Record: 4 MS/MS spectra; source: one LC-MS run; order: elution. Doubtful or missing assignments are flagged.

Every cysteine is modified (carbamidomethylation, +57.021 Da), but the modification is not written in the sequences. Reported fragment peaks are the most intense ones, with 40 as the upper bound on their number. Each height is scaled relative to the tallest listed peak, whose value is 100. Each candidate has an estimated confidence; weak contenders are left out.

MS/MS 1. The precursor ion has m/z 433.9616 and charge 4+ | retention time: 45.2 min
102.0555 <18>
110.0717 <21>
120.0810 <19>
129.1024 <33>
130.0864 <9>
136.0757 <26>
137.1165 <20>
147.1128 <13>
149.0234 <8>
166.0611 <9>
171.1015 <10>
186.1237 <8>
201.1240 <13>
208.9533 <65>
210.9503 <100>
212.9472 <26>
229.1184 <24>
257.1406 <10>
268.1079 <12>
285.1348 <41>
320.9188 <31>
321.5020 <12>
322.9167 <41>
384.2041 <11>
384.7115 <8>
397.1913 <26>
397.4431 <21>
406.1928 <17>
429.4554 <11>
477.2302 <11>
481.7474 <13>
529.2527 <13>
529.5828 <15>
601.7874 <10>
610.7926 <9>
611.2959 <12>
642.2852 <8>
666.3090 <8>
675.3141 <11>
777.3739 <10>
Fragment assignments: y1 (147.11), y4 (406.19), y5 (477.23), y8 (777.37), y10^2 (481.75), y10^3 (321.50), y12^2 (610.79), y13^2 (675.31), y15^3 (529.25), y15^4 (397.19), b2 (285.13), b3 (384.20), b5 (642.29), y1-18 (129.10), y1-17 (130.09), y12-18^2 (601.79), y13-18^2 (666.31), a2 (257.14), precursor-18^4 (429.46), imm. E (102.06), imm. H (110.07), imm. F (120.08), y15^4 iso1 (397.44), y15^3 iso1 (529.58), y12^2 iso1 (611.30)
First choice: FHVEEEGKGKDASGN[+0.9840]K [0.99]
Monoisotopic mass: 1731.8064 Da; Mass error: +6.3 ppm; Protein: Phosphoglycerate kinase 1 (PGK1, P00558); Protein's organism: Homo sapiens; Stretches of unproven order: G7-K8, G9-D11, S13-N15

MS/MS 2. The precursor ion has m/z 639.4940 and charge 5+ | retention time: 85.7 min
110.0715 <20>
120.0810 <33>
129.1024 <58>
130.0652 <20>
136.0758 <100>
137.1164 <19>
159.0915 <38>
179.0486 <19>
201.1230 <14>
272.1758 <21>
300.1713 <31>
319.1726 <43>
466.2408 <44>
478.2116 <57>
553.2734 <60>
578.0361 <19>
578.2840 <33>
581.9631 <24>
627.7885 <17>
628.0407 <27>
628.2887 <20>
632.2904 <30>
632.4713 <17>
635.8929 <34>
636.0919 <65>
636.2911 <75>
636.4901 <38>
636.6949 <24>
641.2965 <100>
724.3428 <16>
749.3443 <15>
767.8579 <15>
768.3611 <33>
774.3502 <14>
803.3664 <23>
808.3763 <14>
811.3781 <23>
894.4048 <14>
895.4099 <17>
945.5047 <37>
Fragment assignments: y3 (319.17), y4 (466.24), y5 (553.27), y7 (803.37), y13^2 (724.34), y14^2 (767.86), y15^2 (811.38), y16-18^2 (895.41), b8-18 (894.40), precursor-18^5 (635.89), precursor-17^5 (636.09), imm. F (120.08), imm. Y (136.08), imm. W (159.09), precursor-17^5 iso1 (636.29), precursor-17^5 iso2 (636.49), precursor-17^5 iso3 (636.69)
First choice: EATKGFYDKDSSGWSSSKDKDAYSSFGSR [0.90]
Monoisotopic mass: 3192.4272 Da; Mass error: +2.0 ppm; Protein: ATP-dependent RNA helicase DDX3X (DDX3X, O00571); Protein's organism: Homo sapiens; Stretches of unproven order: E1-W14, S17-A22, Y23-S24, G27-R29

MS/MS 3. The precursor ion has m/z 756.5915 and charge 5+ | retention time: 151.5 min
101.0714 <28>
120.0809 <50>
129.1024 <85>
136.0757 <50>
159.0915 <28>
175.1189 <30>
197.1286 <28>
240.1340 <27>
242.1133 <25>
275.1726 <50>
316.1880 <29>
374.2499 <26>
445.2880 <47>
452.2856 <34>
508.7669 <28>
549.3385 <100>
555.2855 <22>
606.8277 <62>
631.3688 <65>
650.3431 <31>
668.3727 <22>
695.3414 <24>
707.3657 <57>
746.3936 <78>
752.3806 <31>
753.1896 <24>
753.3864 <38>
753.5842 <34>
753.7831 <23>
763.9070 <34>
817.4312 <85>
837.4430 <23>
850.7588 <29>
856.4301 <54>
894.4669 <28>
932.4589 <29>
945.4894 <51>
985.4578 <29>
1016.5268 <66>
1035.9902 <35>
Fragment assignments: y1 (175.12), y3 (374.25), y4 (445.29), y5 (631.37), y5^2 (316.19), y6 (746.39), y7 (817.43), y8 (945.49), y9 (1016.53), y9^2 (508.77), y11^2 (606.83), y12^2 (650.34), y13^2 (707.37), y14^2 (763.91), y15^2 (837.44), y16^2 (894.47), b2 (242.11), b5 (555.29), b6 (668.37), b9 (985.46), b12^2 (695.34), b16^2 (932.46), b22^3 (856.43), precursor-17^5 (753.19), int PV (197.13), imm. Q (101.07), imm. F (120.08), imm. W (159.09), precursor-17^5 iso1 (753.39), precursor-17^5 iso2 (753.58), precursor-17^5 iso3 (753.78)
First choice: [+42.0106]-AQKGQLSDDEKFLFVDKNFINSPVAQADWAAKR [0.99]
Monoisotopic mass: 3777.9115 Da; Mass error: +2.5 ppm; Protein: Myosin-11 (MYH11, P35749); Protein's organism: Homo sapiens; Stretches of unproven order: A1-Q2, K3-Q5, S7-D9, E10-F12, L13-D16, P23-V24, A31-K32

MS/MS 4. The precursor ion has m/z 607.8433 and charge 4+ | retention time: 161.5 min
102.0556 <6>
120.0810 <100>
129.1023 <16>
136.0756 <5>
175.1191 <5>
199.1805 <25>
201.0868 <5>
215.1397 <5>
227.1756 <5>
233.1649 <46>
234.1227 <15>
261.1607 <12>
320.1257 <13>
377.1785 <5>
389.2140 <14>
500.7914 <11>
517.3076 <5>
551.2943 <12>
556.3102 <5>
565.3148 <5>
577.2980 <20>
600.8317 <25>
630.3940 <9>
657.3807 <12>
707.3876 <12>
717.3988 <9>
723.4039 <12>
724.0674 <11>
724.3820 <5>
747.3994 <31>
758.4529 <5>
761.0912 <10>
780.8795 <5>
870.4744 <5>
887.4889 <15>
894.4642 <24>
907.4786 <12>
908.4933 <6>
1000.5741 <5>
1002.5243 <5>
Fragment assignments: y4 (389.21), y5 (517.31), y6 (630.39), y7 (758.45), y8 (887.49), y9 (1000.57), y9^2 (500.79), y10^2 (565.31), y11^2 (600.83), y12^2 (657.38), y19^3 (723.40), y20^3 (761.09), b2 (261.16), b8 (1002.52), y1-18 (129.10), y8-17 (870.47), y10-18^2 (556.31), a2 (233.16), int IL-28 (199.18), int AE (201.09), int IL (227.18), imm. E (102.06), imm. F (120.08)
First choice: FLEQQN[+0.9840]KILLAELEQLKGQGK [0.40]; or FLEQ[+0.9840]QNKILLAELEQLKGQGK [0.30]; or FLEQQ[+0.9840]NKILLAELEQLKGQGK [0.30]
Protein: Vimentin (VIM, P08670); Protein's organism: Homo sapiens

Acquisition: Biological source: Homo sapiens. The sample: material: prostate tissue, FFPE radical prostatectomy; extract: whole cell protein extract, FASP digest; method: super-SILAC spike-in, SAX fractionation, Q Exactive. Digestion: trypsin. Peptides were fragmented with HCD.